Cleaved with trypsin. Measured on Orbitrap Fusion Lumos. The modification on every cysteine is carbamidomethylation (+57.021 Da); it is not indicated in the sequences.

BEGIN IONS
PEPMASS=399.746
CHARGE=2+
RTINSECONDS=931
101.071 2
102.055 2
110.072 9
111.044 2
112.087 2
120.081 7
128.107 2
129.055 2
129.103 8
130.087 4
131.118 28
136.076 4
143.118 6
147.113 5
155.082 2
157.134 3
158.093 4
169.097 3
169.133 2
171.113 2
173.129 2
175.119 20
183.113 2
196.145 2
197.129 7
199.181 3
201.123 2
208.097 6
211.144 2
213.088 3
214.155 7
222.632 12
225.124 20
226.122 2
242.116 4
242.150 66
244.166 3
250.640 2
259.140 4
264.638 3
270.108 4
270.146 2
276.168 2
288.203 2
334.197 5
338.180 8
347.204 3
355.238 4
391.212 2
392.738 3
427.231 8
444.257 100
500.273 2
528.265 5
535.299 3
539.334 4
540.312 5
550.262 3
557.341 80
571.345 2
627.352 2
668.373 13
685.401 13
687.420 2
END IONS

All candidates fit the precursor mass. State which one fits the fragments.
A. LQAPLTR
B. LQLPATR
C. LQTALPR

LQLPATR, labeled B.

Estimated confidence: 0.99
Peak identities: 444.257 (y4), 557.341 (y5), 242.150 (b2), 175.119 (y1), 225.124 (b2-NH3), 668.373 (y6-NH3), 685.401 (y6), 222.632 (y4++), 427.231 (y4-NH3), 214.155 (a2), 334.197 (y6-H2O++), 540.312 (y5-NH3), 539.334 (y5-H2O), 355.238 (b3), 158.093 (y1-NH3), 259.140 (y2-NH3), 347.204 (y3), 169.097 (PA internal), 270.146 (PAT internal), 101.071 (immonium Q), 276.168 (y2), 112.087 (immonium R-NH3), 211.144 (LP internal)